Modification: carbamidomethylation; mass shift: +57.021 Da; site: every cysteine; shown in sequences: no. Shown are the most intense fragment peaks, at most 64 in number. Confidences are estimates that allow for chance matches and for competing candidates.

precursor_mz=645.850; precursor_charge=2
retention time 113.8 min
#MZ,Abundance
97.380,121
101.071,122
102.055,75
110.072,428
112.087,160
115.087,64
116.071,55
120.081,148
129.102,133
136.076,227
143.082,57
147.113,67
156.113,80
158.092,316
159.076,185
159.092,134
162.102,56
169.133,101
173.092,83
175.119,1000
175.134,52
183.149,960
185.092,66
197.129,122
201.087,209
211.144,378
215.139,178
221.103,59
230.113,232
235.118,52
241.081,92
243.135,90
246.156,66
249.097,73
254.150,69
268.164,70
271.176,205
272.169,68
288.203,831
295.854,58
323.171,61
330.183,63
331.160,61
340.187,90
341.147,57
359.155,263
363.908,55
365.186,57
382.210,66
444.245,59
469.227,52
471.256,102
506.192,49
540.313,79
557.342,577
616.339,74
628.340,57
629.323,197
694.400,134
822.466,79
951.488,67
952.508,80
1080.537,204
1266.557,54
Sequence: PIEEQHPITAR (99%)
PTMs: none
Chemical formula: C56H91N17O18
Calculated monoisotopic mass: 1289.6728 Da
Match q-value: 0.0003
Measured neutral mass: 1289.685 Da
Stretches of unproven order: P1-I2, P7-T9
Explained peaks: [(175.119, "y1"), (246.156, "y2"), (557.342, "y5"), (694.400, "y6"), (822.466, "y7"), (951.488, "y8"), (1080.537, "y9"), (211.144, "b2"), (340.187, "b3"), (469.227, "b4"), (158.092, "y1-NH3"), (540.313, "y5-NH3"), (183.149, "a2"), (173.092, "int(TA)"), (197.129, "int(IT-H2O)"), (215.139, "int(IT)"), (235.118, "int(HP)"), (243.135, "int(IE)"), (101.071, "immonium Q"), (102.055, "immonium E"), (110.072, "immonium H"), (112.087, "immonium R-NH3")]

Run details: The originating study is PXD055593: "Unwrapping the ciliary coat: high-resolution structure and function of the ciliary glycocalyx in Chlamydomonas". Material from Chlamydomonas reinhardtii was analysed. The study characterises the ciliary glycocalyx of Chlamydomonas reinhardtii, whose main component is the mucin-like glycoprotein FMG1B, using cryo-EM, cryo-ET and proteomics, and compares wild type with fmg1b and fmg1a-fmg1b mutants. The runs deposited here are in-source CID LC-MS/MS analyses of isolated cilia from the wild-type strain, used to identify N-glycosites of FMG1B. The sample: strain: M32; genotype: wild type; material: isolated cilia. For digestion, trypsin was used. Fragmentation by HCD; spectra measured on Q Exactive HF.